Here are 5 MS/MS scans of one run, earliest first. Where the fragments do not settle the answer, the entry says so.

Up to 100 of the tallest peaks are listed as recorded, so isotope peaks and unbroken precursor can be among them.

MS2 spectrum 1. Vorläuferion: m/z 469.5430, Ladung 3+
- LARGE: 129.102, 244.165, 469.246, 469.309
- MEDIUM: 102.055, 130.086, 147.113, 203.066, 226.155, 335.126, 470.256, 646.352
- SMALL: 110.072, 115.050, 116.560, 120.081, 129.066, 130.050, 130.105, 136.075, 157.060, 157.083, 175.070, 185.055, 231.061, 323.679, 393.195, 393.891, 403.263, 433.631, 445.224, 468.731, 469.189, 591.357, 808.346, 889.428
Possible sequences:
  NSNSDGGEGGEGAKK (0.90)
Mods: none
Calculated mass: 1405.6070 Da
Source protein: ADP-ribosylation factor GTPase-activating protein 1 (ARFGAP1, F7AMI0)
Stretches of unproven order: N1-D5, G6-E8, G9-E11, G12-K14
Labelled peaks:
m/z 102.06: E immonium
m/z 129.10: y1-H2O
m/z 130.09: y1-NH3
m/z 130.11: y1-H2O M+1
m/z 147.11: y1
m/z 185.06: b2-NH3
m/z 323.68: y7^2
m/z 403.26: y4
m/z 445.22: y10^2
m/z 646.35: y7
m/z 889.43: y10

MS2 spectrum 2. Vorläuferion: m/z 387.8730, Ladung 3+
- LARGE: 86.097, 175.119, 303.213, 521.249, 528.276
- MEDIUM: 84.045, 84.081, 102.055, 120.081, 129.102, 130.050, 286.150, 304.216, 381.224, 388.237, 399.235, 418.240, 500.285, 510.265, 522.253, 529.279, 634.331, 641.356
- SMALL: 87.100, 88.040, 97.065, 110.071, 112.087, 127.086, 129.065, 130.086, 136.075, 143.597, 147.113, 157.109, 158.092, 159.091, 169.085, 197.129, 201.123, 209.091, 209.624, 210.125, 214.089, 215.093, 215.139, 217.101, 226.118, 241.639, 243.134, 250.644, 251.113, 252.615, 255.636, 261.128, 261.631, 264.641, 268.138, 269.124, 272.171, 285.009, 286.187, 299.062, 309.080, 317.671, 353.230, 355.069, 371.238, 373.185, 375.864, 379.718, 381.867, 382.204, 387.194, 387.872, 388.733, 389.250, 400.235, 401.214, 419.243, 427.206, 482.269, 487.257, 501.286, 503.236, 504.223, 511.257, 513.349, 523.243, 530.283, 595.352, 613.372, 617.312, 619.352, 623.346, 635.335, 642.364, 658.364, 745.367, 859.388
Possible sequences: no reliable match

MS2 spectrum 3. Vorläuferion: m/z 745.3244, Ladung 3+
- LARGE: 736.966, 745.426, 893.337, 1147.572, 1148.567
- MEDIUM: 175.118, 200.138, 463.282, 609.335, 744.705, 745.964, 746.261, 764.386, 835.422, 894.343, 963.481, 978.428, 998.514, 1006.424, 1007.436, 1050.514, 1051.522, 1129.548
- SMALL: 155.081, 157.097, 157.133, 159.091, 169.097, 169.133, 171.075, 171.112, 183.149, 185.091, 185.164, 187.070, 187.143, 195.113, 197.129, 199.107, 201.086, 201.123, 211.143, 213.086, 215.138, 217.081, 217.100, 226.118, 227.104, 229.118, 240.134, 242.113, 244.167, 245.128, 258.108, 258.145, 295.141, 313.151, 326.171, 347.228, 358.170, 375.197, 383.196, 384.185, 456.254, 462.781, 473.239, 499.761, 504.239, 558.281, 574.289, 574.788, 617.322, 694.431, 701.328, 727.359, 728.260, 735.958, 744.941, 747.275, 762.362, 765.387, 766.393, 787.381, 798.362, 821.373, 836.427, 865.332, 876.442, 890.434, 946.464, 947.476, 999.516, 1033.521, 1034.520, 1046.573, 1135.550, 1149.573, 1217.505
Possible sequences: no confident match

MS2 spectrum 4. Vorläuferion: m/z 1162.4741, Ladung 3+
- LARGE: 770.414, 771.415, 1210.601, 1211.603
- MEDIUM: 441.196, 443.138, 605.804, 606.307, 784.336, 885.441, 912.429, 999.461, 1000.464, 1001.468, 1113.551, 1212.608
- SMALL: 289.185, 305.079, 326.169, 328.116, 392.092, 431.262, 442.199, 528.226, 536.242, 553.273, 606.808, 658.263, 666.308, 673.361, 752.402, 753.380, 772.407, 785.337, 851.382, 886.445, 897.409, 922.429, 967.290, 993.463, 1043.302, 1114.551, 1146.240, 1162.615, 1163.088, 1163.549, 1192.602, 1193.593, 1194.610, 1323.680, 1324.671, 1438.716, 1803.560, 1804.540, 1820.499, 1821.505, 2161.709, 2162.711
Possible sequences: not identified

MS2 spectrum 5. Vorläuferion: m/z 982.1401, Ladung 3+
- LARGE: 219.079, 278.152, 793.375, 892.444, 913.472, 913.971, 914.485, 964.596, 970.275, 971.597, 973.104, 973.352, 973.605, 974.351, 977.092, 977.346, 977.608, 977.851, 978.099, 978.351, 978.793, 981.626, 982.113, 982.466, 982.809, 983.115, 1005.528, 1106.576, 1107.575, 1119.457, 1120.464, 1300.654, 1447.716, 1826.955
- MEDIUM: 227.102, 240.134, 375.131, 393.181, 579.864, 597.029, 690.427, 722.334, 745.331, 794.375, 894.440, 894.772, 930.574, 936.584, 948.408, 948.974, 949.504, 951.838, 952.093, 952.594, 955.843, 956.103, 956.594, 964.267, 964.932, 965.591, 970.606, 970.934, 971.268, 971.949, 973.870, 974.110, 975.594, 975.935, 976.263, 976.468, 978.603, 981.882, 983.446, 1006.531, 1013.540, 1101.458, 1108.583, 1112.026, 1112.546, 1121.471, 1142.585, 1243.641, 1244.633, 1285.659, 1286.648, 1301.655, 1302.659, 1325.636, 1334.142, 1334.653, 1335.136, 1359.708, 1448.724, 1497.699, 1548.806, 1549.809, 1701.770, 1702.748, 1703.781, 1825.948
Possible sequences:
  DMQGTEEEKAPPALFGHTLVASLEDMK (0.99)
Mods: none
Calculated mass: 2943.3994 Da
Stretches of unproven order: D1-Q3, G4-A10, P11-L14, S22-E24, M26-K27
Labelled peaks:
m/z 219.08: a2
m/z 278.15: y2
m/z 375.13: b3
m/z 393.18: y3
m/z 722.33: y6
m/z 793.38: y7
m/z 794.38: y7 M+1
m/z 892.44: y8
m/z 913.47: y17^2
m/z 913.97: y17^2 M+1
m/z 976.47: precursor-NH3^3
m/z 1005.53: y9
m/z 1006.53: y9 M+1
m/z 1101.46: b10-H2O
m/z 1106.58: y10
m/z 1107.58: y10 M+1
m/z 1108.58: y10 M+2
m/z 1112.03: b21^2
m/z 1119.46: b10
m/z 1120.46: b10 M+1
m/z 1121.47: b10 M+2
m/z 1243.64: y11
m/z 1285.66: y24^2
m/z 1300.65: y12
m/z 1301.66: y12 M+1
m/z 1302.66: y12 M+2
m/z 1325.64: b25-NH3^2
m/z 1334.14: b25^2
m/z 1334.65: b25^2 M+1
m/z 1447.72: y13
m/z 1448.72: y13 M+1
m/z 1497.70: b14
m/z 1701.77: b16
m/z 1825.95: y17
m/z 1826.96: y17 M+1

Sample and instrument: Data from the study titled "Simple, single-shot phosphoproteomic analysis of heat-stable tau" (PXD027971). Species listed for the study: Macaca mulatta and Rattus norvegicus. Conditions of this sample: material: dorsolateral prefrontal cortex; time: 19.5 years of age; age group: aged, low tau phosphorylation; extract: heat-stable fraction, total lysate (unenriched). Proteins were cut into peptides with trypsin. MS instrument: Q Exactive.